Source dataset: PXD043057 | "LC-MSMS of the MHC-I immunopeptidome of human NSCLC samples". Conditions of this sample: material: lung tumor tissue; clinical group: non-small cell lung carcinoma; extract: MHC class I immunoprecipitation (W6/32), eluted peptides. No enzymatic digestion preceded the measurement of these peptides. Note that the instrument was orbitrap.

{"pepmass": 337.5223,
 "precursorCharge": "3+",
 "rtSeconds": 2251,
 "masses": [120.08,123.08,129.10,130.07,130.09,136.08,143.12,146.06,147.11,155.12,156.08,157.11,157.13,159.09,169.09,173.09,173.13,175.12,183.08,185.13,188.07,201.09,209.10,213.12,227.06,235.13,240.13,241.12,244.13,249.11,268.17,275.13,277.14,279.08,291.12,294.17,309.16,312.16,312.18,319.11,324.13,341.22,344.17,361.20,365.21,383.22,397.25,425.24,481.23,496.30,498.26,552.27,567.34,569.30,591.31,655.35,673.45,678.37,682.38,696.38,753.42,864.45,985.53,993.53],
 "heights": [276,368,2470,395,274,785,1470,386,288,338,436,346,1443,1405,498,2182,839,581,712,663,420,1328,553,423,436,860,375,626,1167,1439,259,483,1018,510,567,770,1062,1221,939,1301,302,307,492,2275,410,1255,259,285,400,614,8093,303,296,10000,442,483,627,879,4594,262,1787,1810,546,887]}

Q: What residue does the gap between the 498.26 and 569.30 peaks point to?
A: The residue matching the gap of 71.04 is alanine (A), residue mass 71.04.

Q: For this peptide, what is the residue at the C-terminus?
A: W, tryptophan.

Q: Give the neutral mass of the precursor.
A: The value is 1009.545 Da, the product of (m/z − 1.00728) and 3.

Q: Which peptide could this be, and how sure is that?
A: KEALAHRW
How sure: firm, 99%

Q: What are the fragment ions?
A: {"int. AL-CO": 157.13, "imm W": 159.09, "int. EA-CO": 173.09, "int. EA-H2O": 183.08, "int. AL": 185.13, "int. EA": 201.09, "int. AH": 209.10, "b4-NH3(2+)": 213.12, "b2-H2O": 240.13, "b2-NH3": 241.12, "int. HR": 294.17, "b3-NH3": 312.16, "y2-NH3": 344.17, "y2": 361.20, "int. AHR": 365.21, "b4-NH3": 425.24, "y3-NH3": 481.23, "y3": 498.26, "y4-NH3": 552.27, "y4": 569.30, "y5": 682.38, "y6": 753.42, "y7-H2O": 864.45}

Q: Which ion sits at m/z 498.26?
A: The ion observed at m/z 498.26 is y3. It represents the last 3 residues (HRW), charge 1+.